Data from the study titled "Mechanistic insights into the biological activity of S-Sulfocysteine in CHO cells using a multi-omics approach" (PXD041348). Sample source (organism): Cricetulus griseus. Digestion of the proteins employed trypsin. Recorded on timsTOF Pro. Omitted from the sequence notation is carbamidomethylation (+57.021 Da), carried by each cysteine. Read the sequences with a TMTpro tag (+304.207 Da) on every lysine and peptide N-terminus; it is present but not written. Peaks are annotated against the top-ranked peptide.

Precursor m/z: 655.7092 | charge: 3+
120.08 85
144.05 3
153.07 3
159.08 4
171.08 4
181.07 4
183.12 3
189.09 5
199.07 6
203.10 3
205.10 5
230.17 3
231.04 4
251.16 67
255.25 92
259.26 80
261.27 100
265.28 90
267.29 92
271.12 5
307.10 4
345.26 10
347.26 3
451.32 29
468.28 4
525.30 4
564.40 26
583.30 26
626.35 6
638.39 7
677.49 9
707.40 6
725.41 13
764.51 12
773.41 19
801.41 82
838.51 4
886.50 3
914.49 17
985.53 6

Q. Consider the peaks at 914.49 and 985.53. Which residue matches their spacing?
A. The step is 71.04; alanine (A) has residue mass 71.04 and matches it.

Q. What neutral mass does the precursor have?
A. 1964.106 Da, obtained as 3 × (m/z − 1.00728).

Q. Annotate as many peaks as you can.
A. 451.32 [y1 +K] | 564.40 [y2 +I] | 677.49 [y3 +L] | 764.51 [y4 +S] | 468.28 [b1 +Y] | 583.30 [b2 +D] | 801.41 [b4 +AF] | 914.49 [b5 +L] | 985.53 [b6 +A] | 626.35 [a3] | 773.41 [a4] | 886.50 [a5] | 120.08 [immonium F]

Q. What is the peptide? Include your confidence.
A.
#1 YDAFLASESLIK (prob. 99%)

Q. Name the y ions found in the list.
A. y1, y2, y3 and y4.

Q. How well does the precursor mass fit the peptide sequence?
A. The error is -3.0 ppm relative to the theoretical m/z of 655.7111.

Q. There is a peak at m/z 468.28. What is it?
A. That's b1 at m/z 468.28, in other words the first residue (Y), charge 1+.

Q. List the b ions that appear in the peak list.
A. b1, b2, b4, b5 and b6.